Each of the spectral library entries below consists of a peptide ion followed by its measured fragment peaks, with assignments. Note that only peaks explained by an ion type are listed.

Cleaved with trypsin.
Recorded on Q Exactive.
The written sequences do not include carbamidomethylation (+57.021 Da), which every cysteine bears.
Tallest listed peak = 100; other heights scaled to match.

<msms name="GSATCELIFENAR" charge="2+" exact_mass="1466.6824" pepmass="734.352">
<mz_array>120.08 133.04 145.06 145.10 158.09 173.09 175.12 198.09 216.10 249.12 261.16 262.09 277.12 290.08 299.14 343.17 360.20 403.17 489.24 636.31 749.40 862.48 991.52 1151.55 1252.59</mz_array>
<intensity_array>12 13 10 9 9 11 34 31 9 8 12 19 8 24 10 12 26 19 25 100 99 72 73 68 19</intensity_array>
<ann>"F immonium" "C(cam) immonium" "b2" "AT-CO internal" "y1-NH3" "AT internal" "y1" "b3-H2O" "b3" "FE-CO internal" "IF internal" "TC internal" "FE internal" "CE internal" "b4-H2O" "y3-NH3" "y3" "CEL internal" "y4" "y5" "y6" "y7" "y8" "y9" "y10"</ann>
</msms>
Estimated confidence: 0.99

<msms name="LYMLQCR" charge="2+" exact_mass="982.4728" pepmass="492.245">
<mz_array>101.07 104.05 112.09 136.08 175.12 217.14 242.15 245.13 249.16 267.12 277.16 295.11 318.12 335.15 446.18 463.21 576.29 690.31 707.34 870.40</mz_array>
<intensity_array>5 6 2 100 16 8 3 2 48 5 13 3 12 6 6 13 34 3 66 23</intensity_array>
<ann>"Q immonium" "M immonium" "R-NH3 immonium" "Y immonium" "y1" "ML-CO internal" "LQ internal" "ML internal" "a2" "YM-CO internal" "b2" "YM internal" "y2-NH3" "y2" "y3-NH3" "y3" "y4" "y5-NH3" "y5" "y6"</ann>
</msms>
Estimated confidence: 0.99

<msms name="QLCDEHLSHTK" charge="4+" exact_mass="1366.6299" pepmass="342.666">
<mz_array>102.06 110.07 129.10 130.09 133.04 147.11 221.10 224.14 225.10 239.11 248.16 249.10 251.15 267.11 276.07 326.15 361.70 367.21 382.14 384.17 454.24 472.25 499.20 585.34 833.43</mz_array>
<intensity_array>9 100 32 17 22 13 12 13 14 7 13 15 7 5 4 7 5 7 5 4 5 11 11 5 7</intensity_array>
<ann>"E immonium" "H immonium" "y1-H2O" "y1-NH3" "C(cam) immonium" "y1" "HT-H2O internal" "b2-H2O" "SH internal" "HT internal" "y2" "EH-H2O internal" "HL internal" "EH internal" "CD internal" "SHT internal" "y6 2+" "y3-H2O" "DEH internal" "b3-H2O" "y4-H2O" "y4" "b4-H2O" "y5" "y7-H2O"</ann>
</msms>
Estimated confidence: 0.99

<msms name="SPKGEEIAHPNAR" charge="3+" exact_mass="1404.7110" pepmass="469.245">
<mz_array>102.06 110.07 157.10 159.08 175.12 185.09 187.07 212.10 226.15 229.13 283.14 316.11 360.20 440.23 457.25 547.27 594.31 611.32 665.35 778.42</mz_array>
<intensity_array>5 84 22 5 7 12 16 3 9 6 5 5 5 6 100 6 17 7 17 6</intensity_array>
<ann>"E immonium" "H immonium" "b3 2+" "GE-CO internal" "y1" "b2" "GE internal" "PN internal" "PK internal" "y4 2+" "PNA internal" "GEE internal" "y3" "y4-NH3" "y4" "y10 2+" "y5" "y11 2+" "y6" "y7"</ann>
</msms>
Estimated confidence: 0.99

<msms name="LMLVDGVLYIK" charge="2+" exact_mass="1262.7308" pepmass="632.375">
<mz_array>104.05 129.10 136.08 217.14 245.13 272.13 385.21 423.26 692.43 807.45 906.53</mz_array>
<intensity_array>25 8 72 100 55 20 18 17 9 25 8</intensity_array>
<ann>"M immonium" "y1-H2O" "Y immonium" "a2" "b2" "VDG internal" "LVDG internal" "y3" "y6" "y7" "y8"</ann>
</msms>
Estimated confidence: 0.98